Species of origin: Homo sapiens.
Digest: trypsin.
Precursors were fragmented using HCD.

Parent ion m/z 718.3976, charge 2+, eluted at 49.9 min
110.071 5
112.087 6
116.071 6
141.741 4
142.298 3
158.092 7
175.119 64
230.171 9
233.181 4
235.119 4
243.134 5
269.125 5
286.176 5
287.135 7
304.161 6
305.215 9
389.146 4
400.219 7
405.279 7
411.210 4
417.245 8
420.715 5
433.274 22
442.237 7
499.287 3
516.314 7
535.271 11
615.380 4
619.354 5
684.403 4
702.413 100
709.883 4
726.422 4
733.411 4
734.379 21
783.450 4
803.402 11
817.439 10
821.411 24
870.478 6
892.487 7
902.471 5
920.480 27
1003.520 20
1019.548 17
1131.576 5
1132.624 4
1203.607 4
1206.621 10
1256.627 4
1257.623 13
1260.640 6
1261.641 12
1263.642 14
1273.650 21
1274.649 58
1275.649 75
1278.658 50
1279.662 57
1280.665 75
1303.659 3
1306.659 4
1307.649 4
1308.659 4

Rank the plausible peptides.
1) (+304.21)-QWDSVVLER, 99%

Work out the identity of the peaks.
R-NH3 immonium 112.09
y1-NH3+ 158.09
y1+ 175.12
internal-LE 243.13
internal-SVV 286.18
y2-NH3+ 287.14
y2+ 304.16
intact tag 305.22
internal-WDS 389.15
y3-NH3+ 400.22
a1+ 405.28
y3+ 417.25
b1+ 433.27
y4-NH3+ 499.29
y4+ 516.31
y5+ 615.38
b2+ 619.35
y6-H2O+ 684.40
y6+ 702.41
parent-NH3++ 709.88
b3+ 734.38
b4-H2O+ 803.40
y7+ 817.44
b4+ 821.41
a5+ 892.49
b5-H2O+ 902.47
b5+ 920.48
y8+ 1003.52
b6+ 1019.55
b7+ 1132.62